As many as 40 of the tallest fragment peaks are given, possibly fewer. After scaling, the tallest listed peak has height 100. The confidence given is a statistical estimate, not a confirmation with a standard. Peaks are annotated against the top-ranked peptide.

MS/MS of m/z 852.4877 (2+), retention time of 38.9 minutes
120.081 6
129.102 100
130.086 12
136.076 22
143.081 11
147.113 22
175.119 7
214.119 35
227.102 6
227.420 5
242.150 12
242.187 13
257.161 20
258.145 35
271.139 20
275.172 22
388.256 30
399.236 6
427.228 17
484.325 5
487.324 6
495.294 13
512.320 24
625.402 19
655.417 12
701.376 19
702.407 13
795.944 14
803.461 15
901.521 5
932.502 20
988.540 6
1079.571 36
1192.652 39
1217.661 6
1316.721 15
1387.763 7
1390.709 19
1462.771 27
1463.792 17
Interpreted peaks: 129.102 = y_1-H2O+; 1192.652 = y_11+; 1079.571 = y_10+; 258.145 = y_2-NH3+; 214.119 = internal NV; 388.256 = y_3+; 1462.771 = y_14+; 512.320 = b_5+; 147.113 = y_1+; 275.172 = y_2+; 932.502 = y_9+; 271.139 = internal GNV; 257.161 = y_2-H2O+; 625.402 = b_6+; 803.461 = y_8+; 1316.721 = b_13+; 795.944 = y_15++; 702.407 = y_7+; 242.187 = b_2+; 495.294 = b_5-NH3+; 130.086 = y_1-NH3+; 242.150 = internal IQ; 1387.763 = y_13-H2O+; 487.324 = y_4+; 399.236 = internal KGNV; 1217.661 = b_12+; 120.081 = imm F; 484.325 = a_5+; 901.521 = b_8+
Rank 1: IKGNVLFETGSAVIQK - very strong
Elemental formula: C77H130N20O23 | Calculated mass: 1702.9618 Da | Cleavages seen: 11 of 15 | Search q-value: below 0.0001 | From protein: OmpA domain protein (MXAN_2090, Q1DAK4) | Location: 495-510 | Stretches of unproven order: G3-V5, G10-A12

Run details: The sample is from Myxococcus xanthus DK 1622. Experimental condition: strain: DK1622 derivative. The sample was digested using trypsin. These spectra were measured on Q Exactive.